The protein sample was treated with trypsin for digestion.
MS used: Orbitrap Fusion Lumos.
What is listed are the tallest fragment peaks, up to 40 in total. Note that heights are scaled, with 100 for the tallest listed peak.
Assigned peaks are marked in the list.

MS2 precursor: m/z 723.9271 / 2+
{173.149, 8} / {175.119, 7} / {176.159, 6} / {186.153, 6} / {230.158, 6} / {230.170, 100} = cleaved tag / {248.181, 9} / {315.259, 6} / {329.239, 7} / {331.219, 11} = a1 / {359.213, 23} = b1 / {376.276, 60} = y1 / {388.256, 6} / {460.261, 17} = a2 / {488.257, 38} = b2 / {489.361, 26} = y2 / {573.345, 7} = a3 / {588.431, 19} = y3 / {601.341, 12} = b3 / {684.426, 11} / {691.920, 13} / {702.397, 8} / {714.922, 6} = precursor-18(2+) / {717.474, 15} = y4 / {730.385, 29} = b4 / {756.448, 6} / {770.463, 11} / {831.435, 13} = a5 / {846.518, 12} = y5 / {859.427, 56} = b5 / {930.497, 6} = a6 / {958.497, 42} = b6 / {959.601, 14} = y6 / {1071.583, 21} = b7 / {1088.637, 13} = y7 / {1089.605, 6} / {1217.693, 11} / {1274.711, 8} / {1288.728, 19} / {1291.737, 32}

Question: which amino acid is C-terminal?
Lysine, i.e. K.

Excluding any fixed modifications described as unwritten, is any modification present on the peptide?
Yes, it bears a TMT 6/10/11-plex tag on the N-terminus and a TMT 6/10/11-plex tag on K8.

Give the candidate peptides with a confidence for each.
(+229.16)-EELEEVIK(+229.16)
Assignment confidence: 95%
Not ruled out: none in contention

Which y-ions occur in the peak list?
y1, y2, y3, y4, y5, y6 and y7.

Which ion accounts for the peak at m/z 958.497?
Peak at m/z 958.497, assigned b6: the first 6 residues (EELEEV), charge 1+.